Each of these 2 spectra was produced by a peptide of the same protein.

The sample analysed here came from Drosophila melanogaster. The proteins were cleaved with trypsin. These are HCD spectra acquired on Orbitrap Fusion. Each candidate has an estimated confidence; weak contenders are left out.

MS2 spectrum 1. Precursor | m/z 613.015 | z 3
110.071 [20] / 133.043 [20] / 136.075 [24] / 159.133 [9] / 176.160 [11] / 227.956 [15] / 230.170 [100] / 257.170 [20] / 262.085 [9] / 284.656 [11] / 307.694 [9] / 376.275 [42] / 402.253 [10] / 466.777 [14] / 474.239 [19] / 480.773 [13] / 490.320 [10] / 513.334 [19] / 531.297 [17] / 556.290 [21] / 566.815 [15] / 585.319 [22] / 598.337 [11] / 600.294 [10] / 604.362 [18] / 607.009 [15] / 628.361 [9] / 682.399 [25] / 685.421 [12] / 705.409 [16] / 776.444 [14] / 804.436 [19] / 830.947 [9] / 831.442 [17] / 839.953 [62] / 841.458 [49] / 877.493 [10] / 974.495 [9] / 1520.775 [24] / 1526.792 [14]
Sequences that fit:
#1 [TMT6plex]-EDK[TMT6plex]ETATNNK[TMT6plex], probability 99%
What each peak is:
* 230.170 = cleaved tag
* 376.275 = y1
* 682.399 = y8^2
* 474.239 = b2
* 604.362 = y3
* 531.297 = b5^2
* 705.409 = y4
* 607.009 = precursor-18^3
* 566.815 = b6^2
* 776.444 = y5
* 480.773 = b4^2
* 490.320 = y2
* 877.493 = y6

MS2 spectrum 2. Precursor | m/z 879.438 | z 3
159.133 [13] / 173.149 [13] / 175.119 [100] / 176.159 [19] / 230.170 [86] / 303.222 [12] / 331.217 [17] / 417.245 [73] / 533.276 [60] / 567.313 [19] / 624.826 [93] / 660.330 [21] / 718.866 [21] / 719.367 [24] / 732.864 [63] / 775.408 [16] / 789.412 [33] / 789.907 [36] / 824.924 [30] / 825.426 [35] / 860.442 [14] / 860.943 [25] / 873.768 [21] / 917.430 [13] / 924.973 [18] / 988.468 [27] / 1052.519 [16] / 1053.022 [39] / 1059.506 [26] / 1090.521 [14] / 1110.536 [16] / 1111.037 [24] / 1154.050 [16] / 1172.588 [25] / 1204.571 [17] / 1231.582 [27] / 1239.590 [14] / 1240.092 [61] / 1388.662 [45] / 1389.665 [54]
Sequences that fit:
#1 [TMT6plex]-TSDNK[TMT6plex]EDSELAAQEQDLER, probability 99%
What each peak is:
* 175.119 = y1
* 624.826 = b7^2
* 230.170 = cleaved tag
* 417.245 = y3
* 732.864 = b9^2
* 533.276 = b3
* 1389.665 = y12 13C
* 1388.662 = y12
* 1053.022 = b15^2
* 825.426 = b11^2 13C
* 789.412 = b10^2
* 824.924 = b11^2
* 988.468 = y8
* 1059.506 = y9
* 1172.588 = y10
* 860.943 = b12^2 13C
* 1111.037 = b16^2 13C
* 660.330 = y5
* 873.768 = precursor-17^3
* 567.313 = b6^2
* 331.217 = b1
* 1052.519 = y16^2
* 1110.536 = b16^2
* 860.442 = b12^2
* 917.430 = y7
* 303.222 = a1

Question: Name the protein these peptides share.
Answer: Protein nemuri (nur, Q8IP68).

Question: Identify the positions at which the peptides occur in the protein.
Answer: TSDNKEDSELAAQEQDLER (43-61), EDKETATNNK (86-95).

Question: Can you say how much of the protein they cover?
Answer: They cover 29 of 172 residues (17%).